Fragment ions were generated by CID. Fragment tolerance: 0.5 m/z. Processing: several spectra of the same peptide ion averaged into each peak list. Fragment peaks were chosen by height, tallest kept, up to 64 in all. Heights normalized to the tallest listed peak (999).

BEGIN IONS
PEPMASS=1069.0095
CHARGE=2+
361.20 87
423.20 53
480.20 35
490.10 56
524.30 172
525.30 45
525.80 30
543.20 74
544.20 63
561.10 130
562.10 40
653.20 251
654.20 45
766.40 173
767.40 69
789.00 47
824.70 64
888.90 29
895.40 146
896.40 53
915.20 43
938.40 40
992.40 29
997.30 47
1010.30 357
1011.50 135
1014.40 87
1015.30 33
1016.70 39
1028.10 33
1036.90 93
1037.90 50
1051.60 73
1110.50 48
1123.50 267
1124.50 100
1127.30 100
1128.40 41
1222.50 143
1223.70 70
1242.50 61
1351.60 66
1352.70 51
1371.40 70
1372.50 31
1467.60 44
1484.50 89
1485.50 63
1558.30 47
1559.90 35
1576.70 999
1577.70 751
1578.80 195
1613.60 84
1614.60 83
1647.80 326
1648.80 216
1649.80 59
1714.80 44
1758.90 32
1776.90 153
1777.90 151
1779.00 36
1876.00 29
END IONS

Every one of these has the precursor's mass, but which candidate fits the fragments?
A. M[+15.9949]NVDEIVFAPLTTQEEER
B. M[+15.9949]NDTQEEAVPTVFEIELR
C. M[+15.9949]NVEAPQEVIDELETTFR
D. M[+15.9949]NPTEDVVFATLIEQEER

Pick C, M[+15.9949]NVEAPQEVIDELETTFR.

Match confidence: 0.99
Identified fragments:
| m/z | ion |
|---|---|
| 361.20 | b3 |
| 423.20 | y3 |
| 490.10 | b4 |
| 524.30 | y4 |
| 525.30 | y4 M+1 |
| 543.20 | b5-18 |
| 561.10 | b5 |
| 562.10 | b5 M+1 |
| 653.20 | y5 |
| 654.20 | y5 M+1 |
| 766.40 | y6 |
| 767.40 | y6 M+1 |
| 789.00 | y13^2 |
| 888.90 | y15^2 |
| 895.40 | y7 |
| 896.40 | y7 M+1 |
| 915.20 | b8 |
| 938.40 | y16^2 |
| 992.40 | y8-18 |
| 997.30 | b9-17 |
| 1010.30 | y8 |
| 1014.40 | b9 |
| 1015.30 | b9 M+1 |
| 1110.50 | b10-17 |
| 1123.50 | y9 |
| 1124.50 | y9 M+1 |
| 1127.30 | b10 |
| 1128.40 | b10 M+1 |
| 1222.50 | y10 |
| 1223.70 | y10 M+1 |
| 1242.50 | b11 |
| 1351.60 | y11 |
| 1352.70 | y11 M+1 |
| 1371.40 | b12 |
| 1372.50 | b12 M+1 |
| 1467.60 | b13-17 |
| 1484.50 | b13 |
| 1485.50 | b13 M+1 |
| 1576.70 | y13 |
| 1577.70 | y13 M+1 |
| 1613.60 | b14 |
| 1614.60 | b14 M+1 |
| 1647.80 | y14 |
| 1648.80 | y14 M+1 |
| 1714.80 | b15 |
| 1758.90 | y15-18 |
| 1776.90 | y15 |
| 1777.90 | y15 M+1 |
| 1876.00 | y16 |